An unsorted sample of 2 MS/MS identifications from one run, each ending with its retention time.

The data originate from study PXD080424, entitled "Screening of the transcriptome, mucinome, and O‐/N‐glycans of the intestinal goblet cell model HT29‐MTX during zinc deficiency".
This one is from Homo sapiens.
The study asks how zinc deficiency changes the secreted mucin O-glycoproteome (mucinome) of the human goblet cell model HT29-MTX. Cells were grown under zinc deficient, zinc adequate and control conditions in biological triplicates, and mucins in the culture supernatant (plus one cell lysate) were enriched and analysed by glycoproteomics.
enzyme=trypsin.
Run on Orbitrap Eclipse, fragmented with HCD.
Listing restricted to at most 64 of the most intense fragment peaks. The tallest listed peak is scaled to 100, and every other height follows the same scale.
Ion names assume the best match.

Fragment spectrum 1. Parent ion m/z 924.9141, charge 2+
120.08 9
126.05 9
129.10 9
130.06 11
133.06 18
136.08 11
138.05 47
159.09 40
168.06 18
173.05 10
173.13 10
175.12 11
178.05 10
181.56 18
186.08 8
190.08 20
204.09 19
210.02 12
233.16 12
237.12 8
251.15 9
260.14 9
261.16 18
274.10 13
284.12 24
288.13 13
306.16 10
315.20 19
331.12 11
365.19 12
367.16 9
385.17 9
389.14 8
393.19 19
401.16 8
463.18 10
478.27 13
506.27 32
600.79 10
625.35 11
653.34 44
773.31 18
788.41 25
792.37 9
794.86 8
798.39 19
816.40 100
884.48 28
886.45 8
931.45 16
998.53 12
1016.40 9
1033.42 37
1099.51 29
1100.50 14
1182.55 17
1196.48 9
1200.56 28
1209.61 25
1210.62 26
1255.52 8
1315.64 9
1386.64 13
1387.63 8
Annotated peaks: y1 +N = 133.06; y2 +G = 190.08; y5 +SDA = 463.18; y10 = 1033.42; y11 +Y = 1196.48; b4 = 393.19; b5 +L = 506.27; b6 +F = 653.34; b7 +Y = 816.40; b10 +PGE = 1099.51; b11 +T = 1200.56; b11^2 = 600.79; b12 +W = 1386.64; b14^2 +SD = 794.86; y2-NH3 = 173.05; y10-NH3 = 1016.40; b7-H2O = 798.39; b11-H2O = 1182.55; a4 = 365.19; a5 = 478.27; a7 = 788.41; LF-CO internal = 233.16; HL internal = 251.15; TW-CO internal = 260.14; LF internal = 261.16; SDA internal = 274.10; PGE internal = 284.12; TW internal = 288.13; PAH internal = 306.16; SDAG internal = 331.12; PGET internal = 385.17; WSD internal = 389.14; imm F = 120.08; imm Y = 136.08; imm W = 159.09
Plausible peptides: {"SPAHLFYPGETWSDAGN": "confident, 99%"}
Retention time: 63.9 min

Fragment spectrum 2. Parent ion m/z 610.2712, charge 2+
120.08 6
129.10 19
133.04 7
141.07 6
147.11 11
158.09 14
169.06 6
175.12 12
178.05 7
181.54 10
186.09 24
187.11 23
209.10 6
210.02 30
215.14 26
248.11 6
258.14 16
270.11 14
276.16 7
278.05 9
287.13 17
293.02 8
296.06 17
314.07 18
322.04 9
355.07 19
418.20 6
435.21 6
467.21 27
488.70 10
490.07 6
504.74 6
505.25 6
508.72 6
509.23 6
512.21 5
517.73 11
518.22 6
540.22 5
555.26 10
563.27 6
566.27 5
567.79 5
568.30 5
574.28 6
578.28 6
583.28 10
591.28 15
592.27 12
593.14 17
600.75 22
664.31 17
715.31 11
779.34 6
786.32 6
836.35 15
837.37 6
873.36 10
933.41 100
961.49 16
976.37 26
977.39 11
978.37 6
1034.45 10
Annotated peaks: y1 +K = 147.11; y4 +GCQ = 435.21; y7 +TGA = 664.31; y8 +D = 779.34; y9 +G = 836.35; y10 +P = 933.41; y10^2 = 467.21; y11 +T = 1034.45; y11^2 = 517.73; b2 +NA = 186.09; b3 +T = 287.13; y1-H2O = 129.10; y2-NH3 = 258.14; y11-H2O^2 = 508.72; b2-NH3 = 169.06; b3-NH3 = 270.11; a2 = 158.09
Plausible peptides: {"NATPGDTGAGCQK": "confident, 99%"}
Retention time: 20.1 min